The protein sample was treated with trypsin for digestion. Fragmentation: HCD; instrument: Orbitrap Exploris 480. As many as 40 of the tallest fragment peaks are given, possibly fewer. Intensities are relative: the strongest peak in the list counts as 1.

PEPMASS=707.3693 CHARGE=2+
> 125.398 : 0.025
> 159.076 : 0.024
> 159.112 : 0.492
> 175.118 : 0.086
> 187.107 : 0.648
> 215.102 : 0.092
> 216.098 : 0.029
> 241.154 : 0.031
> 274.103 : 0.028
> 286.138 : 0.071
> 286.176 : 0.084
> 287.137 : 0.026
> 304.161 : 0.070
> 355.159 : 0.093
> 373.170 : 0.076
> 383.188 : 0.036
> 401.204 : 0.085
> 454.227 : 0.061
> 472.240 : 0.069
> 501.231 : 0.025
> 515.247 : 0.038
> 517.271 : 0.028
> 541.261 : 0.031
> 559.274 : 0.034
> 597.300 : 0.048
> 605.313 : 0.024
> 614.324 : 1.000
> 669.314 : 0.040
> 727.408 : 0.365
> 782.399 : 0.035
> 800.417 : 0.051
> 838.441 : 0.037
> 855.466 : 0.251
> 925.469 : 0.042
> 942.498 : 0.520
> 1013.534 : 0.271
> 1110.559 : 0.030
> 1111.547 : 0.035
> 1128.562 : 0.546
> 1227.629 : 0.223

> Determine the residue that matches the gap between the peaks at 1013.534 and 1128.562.
The gap amounts to 115.028; the matching residue is aspartate (D) at residue mass 115.027.

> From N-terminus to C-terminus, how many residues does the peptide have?
The peptide is 13 residues long.

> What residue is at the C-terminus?
Residue: arginine (R).

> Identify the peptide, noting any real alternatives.
SVVDASQLPNVER - 99%

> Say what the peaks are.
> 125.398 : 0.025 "?"
> 159.076 : 0.024 "int(AS)"
> 159.112 : 0.492 "a2"
> 175.118 : 0.086 "y1"
> 187.107 : 0.648 "b2"
> 215.102 : 0.092 "int(VD)"
> 216.098 : 0.029 "int(SQ)"
> 241.154 : 0.031 "?"
> 274.103 : 0.028 "int(DAS)"
> 286.138 : 0.071 "int(VDA)"
> 286.176 : 0.084 "b3"
> 287.137 : 0.026 "y2-NH3"
> 304.161 : 0.070 "y2"
> 355.159 : 0.093 "?"
> 373.170 : 0.076 "int(VDAS)"
> 383.188 : 0.036 "b4-H2O"
> 401.204 : 0.085 "b4"
> 454.227 : 0.061 "b5-H2O"
> 472.240 : 0.069 "b5"
> 501.231 : 0.025 "?"
> 515.247 : 0.038 "?"
> 517.271 : 0.028 "y4"
> 541.261 : 0.031 "b6-H2O"
> 559.274 : 0.034 "b6"
> 597.300 : 0.048 "y5-NH3"
> 605.313 : 0.024 "y11-H2O 2+"
> 614.324 : 1.000 "y5"
> 669.314 : 0.040 "b7-H2O"
> 727.408 : 0.365 "y6"
> 782.399 : 0.035 "b8-H2O"
> 800.417 : 0.051 "b8"
> 838.441 : 0.037 "y7-NH3"
> 855.466 : 0.251 "y7"
> 925.469 : 0.042 "y8-NH3"
> 942.498 : 0.520 "y8"
> 1013.534 : 0.271 "y9"
> 1110.559 : 0.030 "?"
> 1111.547 : 0.035 "?"
> 1128.562 : 0.546 "y10"
> 1227.629 : 0.223 "y11"